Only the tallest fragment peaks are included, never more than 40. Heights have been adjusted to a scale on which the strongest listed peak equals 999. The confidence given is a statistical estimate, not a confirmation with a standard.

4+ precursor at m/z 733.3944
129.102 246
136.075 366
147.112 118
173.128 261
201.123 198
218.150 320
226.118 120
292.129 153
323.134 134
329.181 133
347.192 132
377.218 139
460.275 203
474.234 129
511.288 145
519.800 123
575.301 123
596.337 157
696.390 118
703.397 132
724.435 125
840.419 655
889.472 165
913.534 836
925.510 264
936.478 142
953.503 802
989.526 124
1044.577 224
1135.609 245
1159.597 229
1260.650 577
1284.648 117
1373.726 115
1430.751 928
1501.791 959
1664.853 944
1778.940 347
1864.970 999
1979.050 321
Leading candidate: DNKPGITNLISIYAGLTDMPIKDIEAK, 99%
Calculated mass: 2929.5471 Da | Precursor error: +0.5 ppm | Cleavages seen: 18 of 26 | From protein: Tryptophan--tRNA ligase (trpS, P67592) | Precursor neutral mass: 2929.548 Da | Residues the ladder does not order: D1-N8, P20-I21
Fragment ions: y1-H2O at 129.102 | Imm-Y at 136.075 | y1 at 147.112 | y2-NH3 at 201.123 | y2 at 218.150 | YAG internal at 292.129 | y3-H2O at 329.181 | y3 at 347.192 | y4 at 460.275 | y5 at 575.301 | PGITNL internal at 596.337 | PIKDIE internal at 696.390 | y6 at 703.397 | b8 at 840.419 | y16++ at 889.472 | y8 at 913.534 | a9 at 925.510 | b9-NH3 at 936.478 | b9 at 953.503 | y18++ at 989.526 | y9 at 1044.577 | b11-H2O at 1135.609 | y10 at 1159.597 | y11 at 1260.650 | y12 at 1373.726 | y13 at 1430.751 | y14 at 1501.791 | y15 at 1664.853 | y17 at 1864.970

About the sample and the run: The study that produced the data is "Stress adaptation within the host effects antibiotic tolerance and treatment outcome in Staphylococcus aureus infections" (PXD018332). The sample is from Staphylococcus aureus. The study asks how host-mediated stress (acidic pH, neutrophils, murine abscesses) and antibiotic treatment promote antibiotic-tolerant persisters in Staphylococcus aureus. Proteomics of insoluble protein fractions was used to link protein aggregation with dormancy and regrowth. Sample conditions: extract: insoluble protein fraction, trypsin digest. The proteins had been digested by trypsin. Instrument = Q Exactive.